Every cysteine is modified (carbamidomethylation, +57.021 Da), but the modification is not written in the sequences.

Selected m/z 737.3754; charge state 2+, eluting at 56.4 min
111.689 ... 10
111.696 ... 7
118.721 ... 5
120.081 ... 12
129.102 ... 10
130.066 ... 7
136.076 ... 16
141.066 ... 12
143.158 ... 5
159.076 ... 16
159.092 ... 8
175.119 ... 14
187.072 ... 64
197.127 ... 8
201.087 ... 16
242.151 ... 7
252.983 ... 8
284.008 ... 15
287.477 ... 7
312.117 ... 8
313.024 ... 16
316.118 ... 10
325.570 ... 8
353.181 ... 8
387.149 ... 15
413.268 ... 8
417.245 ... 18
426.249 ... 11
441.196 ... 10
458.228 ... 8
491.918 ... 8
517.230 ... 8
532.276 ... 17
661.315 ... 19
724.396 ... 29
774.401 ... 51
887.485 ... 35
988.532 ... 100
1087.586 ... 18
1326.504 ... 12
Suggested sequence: GEEAVTLLEDLER
Confidence: 85%
Not ruled out: GEEAVTILEDLER 15%
Mods: none; Chemical formula: C62H104N16O25; Monoisotopic mass: 1472.7359 Da; Error: +0.3 ppm; Matched intensity: 59%; Bond coverage: 10 of 12; Neutral mass: 1472.736 Da; Residues whose order the peaks leave open: G1-E2, L11-E12
Marked peaks under the best match: 159.08 = a2 | 175.12 = y1 | 187.07 = b2 | 201.09 = int(EA) | 316.12 = b3 | 387.15 = b4 | 417.25 = y3 | 532.28 = y4 | 661.32 = y5 | 774.40 = y6 | 887.49 = y7 | 988.53 = y8 | 1087.59 = y9

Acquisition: The sample under study is from Homo sapiens. Method used for fragmentation: HCD.